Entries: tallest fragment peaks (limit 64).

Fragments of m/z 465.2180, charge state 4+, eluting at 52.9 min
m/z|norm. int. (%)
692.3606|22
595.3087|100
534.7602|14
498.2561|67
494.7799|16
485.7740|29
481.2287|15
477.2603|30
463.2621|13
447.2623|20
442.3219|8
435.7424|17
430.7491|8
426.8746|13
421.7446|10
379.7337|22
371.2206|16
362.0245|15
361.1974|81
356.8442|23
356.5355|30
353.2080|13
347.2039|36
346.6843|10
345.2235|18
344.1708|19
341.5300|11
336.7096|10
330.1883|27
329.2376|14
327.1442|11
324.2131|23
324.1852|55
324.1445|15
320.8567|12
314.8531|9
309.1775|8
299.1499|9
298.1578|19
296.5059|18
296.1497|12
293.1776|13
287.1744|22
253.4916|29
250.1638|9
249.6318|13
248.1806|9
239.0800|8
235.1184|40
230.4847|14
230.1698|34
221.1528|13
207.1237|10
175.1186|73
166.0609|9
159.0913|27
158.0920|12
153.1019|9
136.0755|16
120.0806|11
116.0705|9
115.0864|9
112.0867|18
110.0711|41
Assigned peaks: 175.12: y1 | 361.20: y2 | 498.26: y3 | 249.63: y3++ | 595.31: y4 | 298.16: y4++ | 692.36: y5 | 346.68: y5++ | 345.22: b3++ | 230.48: b3+++ | 158.09: y1-NH3 | 344.17: y2-NH3 | 481.23: y3-NH3 | 336.71: b3-NH3++ | 379.73: b4-H3PO4++ | 534.76: b6-H3PO4++ | 207.12: int PH-CO | 235.12: int PH | 296.15: int HW-CO | 324.14: int HW | 110.07: imm(H) | 112.09: imm(R-NH3) | 120.08: imm(F) | 159.09: imm(W) | 230.17: intact tag
Best candidate: (tmt)-FRRS(ph)ET(ph)PPHWR (0.99)
Modifications: a TMT 6/10/11-plex tag on the N-terminus, phosphorylation on S4 and phosphorylation on T6
Formula: C74[13C]4H119N24[15N]O24P2
Calculated mass: 1856.8440 Da
Cleavages seen: 6 of 10

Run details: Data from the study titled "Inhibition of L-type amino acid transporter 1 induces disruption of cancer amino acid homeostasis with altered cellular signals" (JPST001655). Biological source: Homo sapiens. Sample details: material: biliary tract cancer cells; strain: KKU-100; time: 15 min; extract: Fe(III)-IMAC phosphopeptide enrichment. Cleavage enzyme: trypsin. Data acquired on Q Exactive.